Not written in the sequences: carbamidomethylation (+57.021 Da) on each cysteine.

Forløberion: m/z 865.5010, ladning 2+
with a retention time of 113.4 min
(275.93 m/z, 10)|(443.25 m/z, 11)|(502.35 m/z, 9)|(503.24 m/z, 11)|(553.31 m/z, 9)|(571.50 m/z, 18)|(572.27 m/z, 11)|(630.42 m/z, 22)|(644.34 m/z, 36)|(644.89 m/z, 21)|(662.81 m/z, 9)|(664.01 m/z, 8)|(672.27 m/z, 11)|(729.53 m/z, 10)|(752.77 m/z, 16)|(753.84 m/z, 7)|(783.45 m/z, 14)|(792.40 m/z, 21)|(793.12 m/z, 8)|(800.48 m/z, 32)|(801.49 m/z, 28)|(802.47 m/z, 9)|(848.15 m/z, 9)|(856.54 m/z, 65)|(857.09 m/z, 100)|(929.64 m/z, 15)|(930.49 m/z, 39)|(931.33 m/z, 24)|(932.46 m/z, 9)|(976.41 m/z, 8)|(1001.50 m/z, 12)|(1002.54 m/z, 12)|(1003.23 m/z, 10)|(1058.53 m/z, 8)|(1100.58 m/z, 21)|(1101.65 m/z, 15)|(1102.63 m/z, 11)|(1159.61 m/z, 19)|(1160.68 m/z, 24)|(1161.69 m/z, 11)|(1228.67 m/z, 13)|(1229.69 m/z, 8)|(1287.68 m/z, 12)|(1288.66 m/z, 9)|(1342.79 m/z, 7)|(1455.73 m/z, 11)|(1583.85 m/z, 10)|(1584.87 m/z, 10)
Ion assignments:
b4: 443.25
y4: 502.35
b5-H2O: 553.31
b5 or y10-H2O²⁺: 571.50
y5: 630.42
y11²⁺: 644.34
b6: 672.27
y6: 729.53
b7-H2O or y7-NH3: 783.45
b14²⁺: 792.40
y7: 800.48
precursor-H2O²⁺: 856.54
y8: 929.64
b8: 930.49
b8 iso1: 931.33
b9: 1001.50
y9: 1058.53
b10: 1100.58
b10 iso1: 1101.65
y10: 1159.61
b11: 1228.67
b11 iso1: 1229.69
y11: 1287.68
y11 iso1: 1288.66
b14: 1583.85
b14 iso1: 1584.87
Candidates: {"LLTDKTEEAVQLLEK": 0.99}
Calculated mass: 1728.9509 Da; Share of listed intensity explained: 57%; Cleavages seen: 9 of 14; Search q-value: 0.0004; Protein match: Amino acid-binding ACT domain-containing protein (dsmv_2894, S7UUU7); Neutral mass: 1728.987 Da; Order taken from the database: L1-D4, L12-E14

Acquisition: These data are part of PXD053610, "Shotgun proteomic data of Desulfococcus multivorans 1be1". Species sampled: Desulfococcus multivorans DSM 2059. Sample conditions: strain: 1be1 (DSM 2059); material: cells; extract: whole-cell lysate, tryptic digest (soluble proteins, shotgun). Protein digestion was performed with trypsin. The mass spectrometer was Bruker Daltonics amaZon series. Low-resolution MS/MS; allow 0.5 m/z on fragment masses.